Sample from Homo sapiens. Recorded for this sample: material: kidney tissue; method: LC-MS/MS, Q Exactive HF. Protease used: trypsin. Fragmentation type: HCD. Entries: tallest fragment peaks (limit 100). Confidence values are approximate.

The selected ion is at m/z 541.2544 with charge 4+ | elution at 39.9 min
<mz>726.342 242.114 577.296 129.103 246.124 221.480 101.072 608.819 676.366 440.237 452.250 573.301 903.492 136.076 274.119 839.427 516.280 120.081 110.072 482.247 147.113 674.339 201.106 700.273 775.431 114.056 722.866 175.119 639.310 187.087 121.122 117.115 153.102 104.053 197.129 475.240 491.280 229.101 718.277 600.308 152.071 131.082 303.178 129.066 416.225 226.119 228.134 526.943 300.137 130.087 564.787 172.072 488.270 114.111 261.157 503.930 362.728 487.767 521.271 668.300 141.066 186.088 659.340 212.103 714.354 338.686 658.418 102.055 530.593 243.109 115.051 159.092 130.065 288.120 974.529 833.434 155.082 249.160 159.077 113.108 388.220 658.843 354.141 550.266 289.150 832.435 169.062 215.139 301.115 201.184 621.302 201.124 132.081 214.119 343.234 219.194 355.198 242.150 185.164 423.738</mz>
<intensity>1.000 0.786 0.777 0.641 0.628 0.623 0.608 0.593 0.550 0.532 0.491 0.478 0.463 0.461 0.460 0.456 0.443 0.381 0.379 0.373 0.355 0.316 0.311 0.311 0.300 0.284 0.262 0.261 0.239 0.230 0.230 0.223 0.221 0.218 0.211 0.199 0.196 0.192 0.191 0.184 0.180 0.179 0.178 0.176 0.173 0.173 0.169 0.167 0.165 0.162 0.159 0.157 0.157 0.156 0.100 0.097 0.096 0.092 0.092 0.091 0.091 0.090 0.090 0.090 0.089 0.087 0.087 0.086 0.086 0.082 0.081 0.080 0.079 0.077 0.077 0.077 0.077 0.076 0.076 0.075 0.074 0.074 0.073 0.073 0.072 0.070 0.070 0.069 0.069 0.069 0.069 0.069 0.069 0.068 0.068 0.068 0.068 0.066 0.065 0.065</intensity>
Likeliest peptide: SWQGDGSPMANGAGAVVHHQR (99%)
Mods: none | Explained intensity: 55% | Bonds covered: 15 of 20 | Protein match: Epsin-3 (EPN3, Q9H201) | Measured neutral mass: 2160.988 Da
Matched peaks:
175.12 y1
303.18 y2
440.24 y3
577.30 y4
289.15 y4 2+
676.37 y5
338.69 y5 2+
775.43 y6
388.22 y6 2+
423.74 y7 2+
903.49 y8
452.25 y8 2+
974.53 y9
487.77 y9 2+
516.28 y10 2+
573.30 y11 2+
608.82 y12 2+
674.34 y13 2+
722.87 y14 2+
482.25 y14 3+
274.12 b2
718.28 b7
659.34 y5-NH3
564.79 y11-NH3 2+
600.31 y12-NH3 2+
714.35 y14-NH3 2+
700.27 b7-H2O
246.12 a2
129.07 GA internal
172.07 NG internal
186.09 QG internal
201.11 PM-CO internal
228.13 GAV internal
229.10 PM internal
242.11 GSP internal
243.11 ANG internal
300.14 PMA internal
301.12 QGD internal
101.07 immonium Q
104.05 immonium M
110.07 immonium H
159.09 immonium W